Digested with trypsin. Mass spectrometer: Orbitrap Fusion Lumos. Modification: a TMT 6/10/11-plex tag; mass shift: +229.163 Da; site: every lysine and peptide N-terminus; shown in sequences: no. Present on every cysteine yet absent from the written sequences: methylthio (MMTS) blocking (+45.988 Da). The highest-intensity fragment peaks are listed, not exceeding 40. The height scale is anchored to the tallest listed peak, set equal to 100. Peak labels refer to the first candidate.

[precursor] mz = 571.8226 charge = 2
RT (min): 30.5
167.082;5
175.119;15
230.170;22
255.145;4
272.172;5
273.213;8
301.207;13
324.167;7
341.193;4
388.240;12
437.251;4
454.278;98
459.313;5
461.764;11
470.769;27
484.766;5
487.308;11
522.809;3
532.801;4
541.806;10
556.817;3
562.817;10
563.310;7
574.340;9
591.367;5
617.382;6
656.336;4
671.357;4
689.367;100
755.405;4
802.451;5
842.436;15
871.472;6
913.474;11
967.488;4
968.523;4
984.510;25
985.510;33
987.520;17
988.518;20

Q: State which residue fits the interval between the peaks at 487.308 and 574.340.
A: The match is serine (S): gap 87.032, residue mass 87.032.

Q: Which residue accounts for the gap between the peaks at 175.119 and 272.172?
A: They sit 97.053 apart, and that matches proline (P) (residue mass 97.053).

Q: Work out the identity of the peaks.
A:
m/z 689.37: b5
m/z 454.28: y4
m/z 230.17: intact tag
m/z 175.12: y1
m/z 842.44: y8
m/z 301.21: b1
m/z 388.24: b2
m/z 487.31: b3
m/z 562.82: parent-H2O^2
m/z 574.34: b4
m/z 273.21: a1
m/z 324.17: y3-NH3
m/z 563.31: parent-NH3^2
m/z 871.47: b7
m/z 272.17: y2
m/z 459.31: a3
m/z 802.45: b6
m/z 167.08: internal S(-h2o)P
m/z 656.34: y6
m/z 671.36: b5-H2O
m/z 437.25: y4-NH3
m/z 255.15: y2-NH3
m/z 341.19: y3
m/z 755.41: y7
m/z 968.52: b8

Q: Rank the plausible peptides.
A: ASVSDLS(-h2o)PR
Probability correct: 0.90

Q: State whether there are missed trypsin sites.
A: It has none.

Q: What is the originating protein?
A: Thyroid hormone receptor-associated protein 3 (Thrap3, Q569Z6), residues 237 to 245.

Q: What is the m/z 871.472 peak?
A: The peak at m/z 871.472 comes from b7, that is, the first 7 residues (ASVSDLS), charge 1+.

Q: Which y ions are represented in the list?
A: y1, y2, y3, y4, y6, y7 and y8.